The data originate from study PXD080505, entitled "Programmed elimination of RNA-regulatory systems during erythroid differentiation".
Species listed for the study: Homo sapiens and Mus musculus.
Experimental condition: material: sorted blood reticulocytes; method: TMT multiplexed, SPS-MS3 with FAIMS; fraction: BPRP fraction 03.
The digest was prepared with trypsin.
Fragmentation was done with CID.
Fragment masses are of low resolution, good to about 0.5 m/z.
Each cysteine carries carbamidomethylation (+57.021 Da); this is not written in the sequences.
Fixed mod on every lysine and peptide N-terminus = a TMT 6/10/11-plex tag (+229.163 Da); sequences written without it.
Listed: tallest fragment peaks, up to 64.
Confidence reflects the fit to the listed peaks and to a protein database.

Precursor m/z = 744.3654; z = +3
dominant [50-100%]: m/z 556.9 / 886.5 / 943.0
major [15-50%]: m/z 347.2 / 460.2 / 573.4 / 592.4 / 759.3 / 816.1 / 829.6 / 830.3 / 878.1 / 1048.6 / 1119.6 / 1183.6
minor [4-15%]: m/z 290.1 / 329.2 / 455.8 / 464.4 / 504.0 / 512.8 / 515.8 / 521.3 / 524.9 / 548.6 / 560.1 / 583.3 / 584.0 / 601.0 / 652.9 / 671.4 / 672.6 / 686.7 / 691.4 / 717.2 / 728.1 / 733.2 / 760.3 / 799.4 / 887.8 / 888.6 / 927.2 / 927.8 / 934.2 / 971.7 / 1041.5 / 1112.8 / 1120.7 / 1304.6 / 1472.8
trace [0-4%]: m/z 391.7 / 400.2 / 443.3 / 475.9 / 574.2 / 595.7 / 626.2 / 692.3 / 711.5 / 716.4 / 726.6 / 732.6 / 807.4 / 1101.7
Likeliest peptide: VNNNQQNAACEWLLGDR
ID confidence: very high, 99%
Modifications: only the fixed ones | Theoretical neutral mass: 2230.0752 Da | Bond coverage: 12 of 16
Interpreted peaks: 290.1: y2 | 347.2: y3 | 460.2: y4 | 521.3: b7 2+ | 524.9: y8 2+ | 556.9: b8 2+ | 573.4: y5 | 574.2: y5 iso1 | 583.3: b9-H2O 2+ | 592.4: b9 2+ | 595.7: y10 2+ | 652.9: y11 2+ | 671.4: b4 | 717.2: y12 2+ | 759.3: y6 | 760.3: y6 iso1 | 799.4: b5 | 830.3: b12 2+ | 886.5: b13 2+ | 888.6: y7 | 934.2: b14-H2O 2+ | 943.0: b14 2+ | 971.7: b15 2+ | 1041.5: b7 | 1048.6: y8 | 1119.6: y9 | 1120.7: y9 iso1 | 1183.6: b9 | 1304.6: y11 | 1472.8: b11